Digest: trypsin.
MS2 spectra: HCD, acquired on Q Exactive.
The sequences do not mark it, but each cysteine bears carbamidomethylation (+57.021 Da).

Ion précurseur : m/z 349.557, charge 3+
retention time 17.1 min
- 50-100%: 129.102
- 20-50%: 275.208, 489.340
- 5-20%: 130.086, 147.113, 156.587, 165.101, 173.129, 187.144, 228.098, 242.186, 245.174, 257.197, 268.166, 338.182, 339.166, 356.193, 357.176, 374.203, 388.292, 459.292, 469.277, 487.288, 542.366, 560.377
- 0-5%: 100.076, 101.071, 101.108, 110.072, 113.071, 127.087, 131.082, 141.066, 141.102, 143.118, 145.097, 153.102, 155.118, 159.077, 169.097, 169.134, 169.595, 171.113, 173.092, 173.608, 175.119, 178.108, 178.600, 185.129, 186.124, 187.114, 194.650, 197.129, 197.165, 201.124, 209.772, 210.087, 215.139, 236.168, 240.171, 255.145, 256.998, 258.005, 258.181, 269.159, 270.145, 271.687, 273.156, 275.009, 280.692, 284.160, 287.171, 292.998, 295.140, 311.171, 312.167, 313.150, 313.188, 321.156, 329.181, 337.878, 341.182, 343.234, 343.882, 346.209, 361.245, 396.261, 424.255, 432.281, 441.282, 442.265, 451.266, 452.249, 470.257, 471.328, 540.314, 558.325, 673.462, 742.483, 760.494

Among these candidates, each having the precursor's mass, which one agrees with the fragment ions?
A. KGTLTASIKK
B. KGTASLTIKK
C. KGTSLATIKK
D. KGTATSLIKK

It is C, KGTSLATIKK.

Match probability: 99%
Labelled peaks: a1 (101.11); y1-18 (129.10); y1-17 (130.09); internal-GT-28 (131.08); internal-GT-18 (141.07); internal-AT-28 (145.10); y1 (147.11); internal-GT (159.08); b2-17 (169.10); internal-AT (173.09); internal-SL-28 (173.13); b4-18(2+) (178.60); internal-LA (185.13); b2 (186.12); internal-TI-28 (187.14); y3(2+) (194.65); internal-TI-18 (197.13); internal-SL (201.12); internal-TI (215.14); y4-18(2+) (236.17); internal-IK (242.19); y4(2+) (245.17); y2-18 (257.20); y2-17 (258.18); b3-18 (269.16); b3-17 (270.15); y5-18(2+) (271.69); y2 (275.21); y5(2+) (280.69); b3 (287.17); internal-TIK (343.23); p-17(3+) (343.88); a4 (346.21); b4-18 (356.19); b4-17 (357.18); b4 (374.20); y3 (388.29); b9-17(2+) (442.27); a5 (459.29); b5-18 (469.28); b5-17 (470.26); y4-18 (471.33); b5 (487.29); y4 (489.34); b6-18 (540.31); y5-18 (542.37); b6 (558.33); y5 (560.38); y6 (673.46); y7-18 (742.48); y7 (760.49)